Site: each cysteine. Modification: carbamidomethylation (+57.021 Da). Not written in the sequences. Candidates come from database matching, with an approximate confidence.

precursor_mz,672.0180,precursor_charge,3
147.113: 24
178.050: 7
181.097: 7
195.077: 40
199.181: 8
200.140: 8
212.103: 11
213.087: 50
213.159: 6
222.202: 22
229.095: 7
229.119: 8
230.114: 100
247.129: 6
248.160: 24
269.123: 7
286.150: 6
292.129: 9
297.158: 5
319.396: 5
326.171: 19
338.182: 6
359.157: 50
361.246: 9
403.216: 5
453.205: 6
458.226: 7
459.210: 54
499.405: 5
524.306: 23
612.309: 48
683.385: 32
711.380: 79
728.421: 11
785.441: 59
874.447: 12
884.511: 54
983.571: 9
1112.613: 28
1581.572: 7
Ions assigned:
m/z 147.113: y1
m/z 212.103: int(ASA-H2O)
m/z 230.114: int(ASA)
m/z 248.160: y2
m/z 269.123: b2-NH3
m/z 286.150: b2
m/z 361.246: y3
m/z 524.306: y4
m/z 612.309: b6
m/z 683.385: a7
m/z 711.380: b7
m/z 874.447: b8
Candidates:
1. ERPASAVYQNNIFYITK, probability 0.99
PTMs: none
Molecular formula: C92H140N24O27
Precursor mass error: +0.1 ppm
Bonds covered: 8 of 16
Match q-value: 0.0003
Source protein: Coatomer subunit alpha (SMACR_03535, A0A8S8ZZB5)
Precursor neutral mass: 2013.032 Da
Residues whose order the peaks leave open: E1-R2, P3-A6, Q9-F13

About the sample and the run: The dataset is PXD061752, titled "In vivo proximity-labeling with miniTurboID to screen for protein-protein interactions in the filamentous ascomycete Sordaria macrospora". Taxon: Sordaria macrospora. Conditions of this sample: material: mycelium, biotin affinity-enriched proteins; medium: Biomalt maize medium. The protease here was trypsin. Measured on Q Exactive HF. The peak lists were processed by MaxQuant, which moves fragments of known charge to their 1+ m/z.